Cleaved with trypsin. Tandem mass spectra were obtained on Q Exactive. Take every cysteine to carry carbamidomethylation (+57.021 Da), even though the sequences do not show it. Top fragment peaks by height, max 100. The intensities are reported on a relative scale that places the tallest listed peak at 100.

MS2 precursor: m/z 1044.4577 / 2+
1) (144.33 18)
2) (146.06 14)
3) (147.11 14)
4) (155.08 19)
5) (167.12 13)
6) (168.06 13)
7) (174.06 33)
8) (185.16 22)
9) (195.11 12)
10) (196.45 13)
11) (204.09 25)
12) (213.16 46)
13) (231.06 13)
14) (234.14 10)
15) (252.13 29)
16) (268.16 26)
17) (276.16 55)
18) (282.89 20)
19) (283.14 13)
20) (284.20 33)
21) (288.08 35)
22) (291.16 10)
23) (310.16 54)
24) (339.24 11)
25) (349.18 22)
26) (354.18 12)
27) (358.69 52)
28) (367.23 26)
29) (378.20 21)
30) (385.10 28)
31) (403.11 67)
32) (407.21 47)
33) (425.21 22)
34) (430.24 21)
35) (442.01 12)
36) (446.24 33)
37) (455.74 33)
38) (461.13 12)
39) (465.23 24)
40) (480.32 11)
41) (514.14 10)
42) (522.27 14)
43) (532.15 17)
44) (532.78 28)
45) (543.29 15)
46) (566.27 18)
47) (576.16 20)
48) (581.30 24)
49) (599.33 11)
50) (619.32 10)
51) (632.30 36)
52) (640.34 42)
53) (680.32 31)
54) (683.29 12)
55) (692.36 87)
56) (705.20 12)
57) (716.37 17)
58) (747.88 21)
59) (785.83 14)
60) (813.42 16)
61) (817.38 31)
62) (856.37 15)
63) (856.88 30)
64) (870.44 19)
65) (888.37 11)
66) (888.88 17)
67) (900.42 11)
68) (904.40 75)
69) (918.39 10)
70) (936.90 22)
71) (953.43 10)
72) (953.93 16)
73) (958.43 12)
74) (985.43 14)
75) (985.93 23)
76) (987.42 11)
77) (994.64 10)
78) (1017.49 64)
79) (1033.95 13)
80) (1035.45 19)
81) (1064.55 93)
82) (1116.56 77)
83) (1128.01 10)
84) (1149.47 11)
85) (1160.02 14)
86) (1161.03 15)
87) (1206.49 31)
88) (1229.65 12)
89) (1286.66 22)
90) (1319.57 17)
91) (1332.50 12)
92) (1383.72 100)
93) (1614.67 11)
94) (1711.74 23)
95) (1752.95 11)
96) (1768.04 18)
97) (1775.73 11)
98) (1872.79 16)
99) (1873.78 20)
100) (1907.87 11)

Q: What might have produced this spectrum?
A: (ac)-MDDGDEPGIVLSHNTSSGSK
Certainty: 90%

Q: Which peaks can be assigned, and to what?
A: 147.11: y1, 234.14: y2, 291.16: y3, 378.20: y4, 465.23: y5, 566.27: y6, 680.32: y7, 817.38: y8, 904.40: y9, 1017.49: y10, 1116.56: y11, 1229.65: y12, 1286.66: y13, 1383.72: y14, 692.36: y14 2+, 900.42: y18 2+, 174.06: b1, 461.13: b4, 576.16: b5, 705.20: b6, 747.88: y15-H2O 2+, 146.06: a1, 1035.45: p-H2O 2+, 268.16: internal-PGI, 288.08: internal-DDG, 367.23: internal-PGIV, 403.11: internal-DDGD, 480.32: internal-PGIVL

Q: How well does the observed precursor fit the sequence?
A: With a calculated m/z of 1044.4629, the error comes to -5.0 ppm.

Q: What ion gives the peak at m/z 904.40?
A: The peak at m/z 904.40 is the ion y9, which here means the last 9 residues (SHNTSSGSK), charge 1+.

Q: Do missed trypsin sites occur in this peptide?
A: Zero missed sites.